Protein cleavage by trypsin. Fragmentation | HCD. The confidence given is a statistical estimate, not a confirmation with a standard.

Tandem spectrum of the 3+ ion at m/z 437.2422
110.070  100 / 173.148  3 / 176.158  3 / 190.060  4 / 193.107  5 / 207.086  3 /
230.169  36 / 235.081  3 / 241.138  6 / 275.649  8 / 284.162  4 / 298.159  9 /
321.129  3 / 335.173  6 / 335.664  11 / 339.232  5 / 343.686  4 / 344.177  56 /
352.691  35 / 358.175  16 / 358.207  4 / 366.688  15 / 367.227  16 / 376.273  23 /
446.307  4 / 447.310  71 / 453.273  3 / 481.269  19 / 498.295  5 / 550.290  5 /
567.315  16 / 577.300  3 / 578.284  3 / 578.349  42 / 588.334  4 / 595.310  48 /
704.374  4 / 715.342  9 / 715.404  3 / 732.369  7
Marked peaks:
- 376.27: y1+
- 447.31: y2+
- 578.35: y3+
- 715.40: y4+
- 358.21: y4++
- 367.23: b1+
- 481.27: b2+
- 241.14: b2++
- 595.31: b3+
- 298.16: b3++
- 732.37: b4+
- 366.69: b4++
- 577.30: b3-H2O+
- 578.28: b3-NH3+
- 715.34: b4-NH3+
- 358.18: b4-NH3++
- 339.23: a1+
- 453.27: a2+
- 567.32: a3+
- 704.37: a4+
- 110.07: immonium H
- 230.17: intact tag
Peptide: [TMT6plex]-HNNHMAK[TMT6plex]
Confidence: firm, 99%
Mods: a TMT 6/10/11-plex tag on the N-terminus and a TMT 6/10/11-plex tag on K7; Chemical formula: C50[13C]8H94N16[15N]2O14S; Theoretical neutral mass: 1308.7127 Da; Cleavages seen: 6 of 6; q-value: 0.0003; Precursor neutral mass: 1308.705 Da; Order not shown by the fragments: none